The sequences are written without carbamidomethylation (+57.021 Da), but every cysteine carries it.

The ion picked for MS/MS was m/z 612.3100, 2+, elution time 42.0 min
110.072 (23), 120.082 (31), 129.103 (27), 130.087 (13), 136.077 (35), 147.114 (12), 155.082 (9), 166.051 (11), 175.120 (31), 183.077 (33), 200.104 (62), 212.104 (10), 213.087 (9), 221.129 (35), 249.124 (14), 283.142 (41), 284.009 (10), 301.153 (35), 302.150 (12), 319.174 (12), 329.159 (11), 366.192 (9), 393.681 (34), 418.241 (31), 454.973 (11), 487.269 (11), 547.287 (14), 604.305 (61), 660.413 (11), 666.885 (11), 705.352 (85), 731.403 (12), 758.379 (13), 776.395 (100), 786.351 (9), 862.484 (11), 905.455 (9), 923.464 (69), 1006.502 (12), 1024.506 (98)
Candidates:
  AQTFATGEVSGR, probability 99%
Modifications: none
Molecular formula: C51H82N16O19
Theoretical neutral mass: 1222.5942 Da
Bonds covered: 9 of 11
From protein: Phenylethanolamine N-methyltransferase (PNMT, P11086)
Residues: 62-73
Species: Homo sapiens
Measured neutral mass: 1222.605 Da
Fragment assignments: 175.120 (y1); 319.174 (y3); 418.241 (y4); 547.287 (y5); 604.305 (y6); 705.352 (y7); 776.395 (y8); 923.464 (y9); 1024.506 (y10); 200.104 (b2); 301.153 (b3); 302.150 (y3-NH3); 758.379 (y8-H2O); 905.455 (y9-H2O); 1006.502 (y10-H2O); 183.077 (b2-NH3); 283.142 (b3-H2O); 221.129 (internal TF-CO); 249.124 (internal TF); 120.082 (imm F)

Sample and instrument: Material from Homo sapiens was analysed. The data were collected using HCD fragmentation.